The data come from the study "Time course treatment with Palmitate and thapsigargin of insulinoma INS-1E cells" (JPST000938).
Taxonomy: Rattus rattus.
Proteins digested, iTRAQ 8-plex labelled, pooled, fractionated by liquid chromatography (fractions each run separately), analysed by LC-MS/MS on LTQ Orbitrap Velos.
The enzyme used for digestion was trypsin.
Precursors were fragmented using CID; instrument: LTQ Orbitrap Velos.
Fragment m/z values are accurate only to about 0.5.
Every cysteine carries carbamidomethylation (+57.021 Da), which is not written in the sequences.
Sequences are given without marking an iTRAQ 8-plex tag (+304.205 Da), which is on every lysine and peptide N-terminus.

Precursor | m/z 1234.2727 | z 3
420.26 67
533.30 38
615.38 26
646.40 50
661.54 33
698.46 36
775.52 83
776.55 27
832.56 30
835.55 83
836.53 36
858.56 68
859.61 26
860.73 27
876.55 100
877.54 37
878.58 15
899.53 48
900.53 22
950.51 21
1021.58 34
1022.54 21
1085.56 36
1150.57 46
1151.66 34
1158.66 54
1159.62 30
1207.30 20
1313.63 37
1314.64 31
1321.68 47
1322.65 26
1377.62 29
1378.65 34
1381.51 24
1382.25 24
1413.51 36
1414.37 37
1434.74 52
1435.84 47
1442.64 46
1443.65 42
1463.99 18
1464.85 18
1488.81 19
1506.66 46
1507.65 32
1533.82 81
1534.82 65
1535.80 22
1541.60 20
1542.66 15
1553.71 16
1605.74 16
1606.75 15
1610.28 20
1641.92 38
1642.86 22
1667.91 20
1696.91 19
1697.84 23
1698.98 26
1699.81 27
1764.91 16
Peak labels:
876.55 b5
775.52 b4
1533.82 b11
420.26 b1
1534.82 b11 isotope
1158.66 b8
1434.74 b10
646.40 b3
899.53 y7
1435.84 b10 isotope
1321.68 b9
1506.66 y12
533.30 b2
877.54 b5 isotope
1413.51 y24(2+)
1085.56 y9
1507.65 y12 isotope
1159.62 b8 isotope
1377.62 y11
776.55 b4 isotope
615.38 y5
1322.65 b9 isotope
1697.84 b12 isotope
900.53 y7 isotope
1696.91 b12
1463.99 y25(2+)
1605.74 y13
1606.75 y13 isotope
Top hit: DLLETPGQYLVYNGDLVEYEADHM[Oxidation]AQLQR - very strong
Modifications: oxidation on M24 | Chemical formula: C156[13C]7H250N41[15N]O54S | Error: -1.9 ppm | Matched intensity: 52% | Backbone bonds with an ion: 16 of 28 | Source protein: Exocyst complex component 8 (Exoc8, O54924)